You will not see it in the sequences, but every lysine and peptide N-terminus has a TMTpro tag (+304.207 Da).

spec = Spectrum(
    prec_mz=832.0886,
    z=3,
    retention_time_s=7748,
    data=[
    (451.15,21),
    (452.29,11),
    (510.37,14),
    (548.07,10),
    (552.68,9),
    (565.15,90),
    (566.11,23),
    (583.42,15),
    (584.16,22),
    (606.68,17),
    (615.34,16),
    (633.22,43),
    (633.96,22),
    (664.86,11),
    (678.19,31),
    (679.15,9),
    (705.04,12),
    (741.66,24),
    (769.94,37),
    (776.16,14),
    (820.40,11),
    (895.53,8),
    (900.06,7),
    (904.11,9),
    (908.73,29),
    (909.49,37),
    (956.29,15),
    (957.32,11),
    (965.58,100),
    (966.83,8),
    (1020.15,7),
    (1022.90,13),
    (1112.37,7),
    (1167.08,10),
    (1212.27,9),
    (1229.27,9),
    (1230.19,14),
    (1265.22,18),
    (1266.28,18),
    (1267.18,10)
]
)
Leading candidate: EAEAAGADFVGDTDYINK (prob. 0.99)
Modifications: only the fixed ones
Elemental formula: C97[13C]14H170N22[15N]4O38
Monoisotopic mass: 2493.2520 Da
Intensity explained: 64%
Bond coverage: 9 of 17
Peaks accounted for:
- 451.15: y1
- 548.07: y2-NH3
- 565.15: y2
- 566.11: y2 M+1
- 583.42: b9 2+
- 615.34: y8 2+
- 633.22: b10 2+
- 664.86: y9 2+
- 678.19: y3
- 679.15: y3 M+1
- 705.04: b4
- 769.94: b13 2+
- 776.16: b5
- 895.53: y14 2+
- 904.11: b7
- 908.73: b15 2+
- 956.29: y5
- 957.32: y5 M+1
- 965.58: b16 2+
- 1229.27: y8

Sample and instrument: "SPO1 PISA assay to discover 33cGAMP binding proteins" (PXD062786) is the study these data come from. The sample analysed here came from Bacillus phage SPO1. Experimental condition: material: phage-infected cell lysate; extract: soluble protein after heat treatment (PISA); multiplexed conditions: buffer control, 3′3′-cGAMP 200 µM, 3′3′-cGG 200 µM; heat gradient 48–58 °C. Proteins were cut into peptides with trypsin. The peptide ions were fragmented by CID; the mass spectrometer was Orbitrap Eclipse. Fragment masses are of low resolution, good to about 0.5 m/z.